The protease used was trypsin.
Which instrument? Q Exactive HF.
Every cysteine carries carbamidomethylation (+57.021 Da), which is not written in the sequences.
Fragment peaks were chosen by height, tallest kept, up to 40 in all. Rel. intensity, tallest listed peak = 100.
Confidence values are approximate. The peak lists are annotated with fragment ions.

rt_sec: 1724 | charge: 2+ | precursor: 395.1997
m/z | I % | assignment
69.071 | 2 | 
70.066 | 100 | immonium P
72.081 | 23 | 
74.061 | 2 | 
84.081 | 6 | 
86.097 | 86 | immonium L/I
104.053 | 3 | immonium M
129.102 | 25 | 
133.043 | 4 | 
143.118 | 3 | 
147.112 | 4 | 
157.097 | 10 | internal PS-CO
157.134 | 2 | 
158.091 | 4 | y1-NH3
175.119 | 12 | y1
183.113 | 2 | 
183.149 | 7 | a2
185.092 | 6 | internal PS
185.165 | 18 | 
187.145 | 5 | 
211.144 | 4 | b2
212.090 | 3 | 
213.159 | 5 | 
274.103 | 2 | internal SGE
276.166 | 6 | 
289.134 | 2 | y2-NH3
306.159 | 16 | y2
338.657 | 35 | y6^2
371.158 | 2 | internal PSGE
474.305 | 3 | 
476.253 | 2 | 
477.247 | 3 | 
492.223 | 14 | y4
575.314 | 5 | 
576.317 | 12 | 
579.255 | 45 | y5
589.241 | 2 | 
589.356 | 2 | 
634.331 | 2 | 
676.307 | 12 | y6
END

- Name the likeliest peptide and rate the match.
  LPSGEMR - 95%

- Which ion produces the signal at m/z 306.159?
  The ion y2 gives the peak at m/z 306.159; it corresponds to the last 2 residues (MR), charge 1+.

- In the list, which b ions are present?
  b2.

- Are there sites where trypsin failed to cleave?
  No missed cleavages.

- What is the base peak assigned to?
  It is immonium P at m/z 70.066: the immonium ion of proline.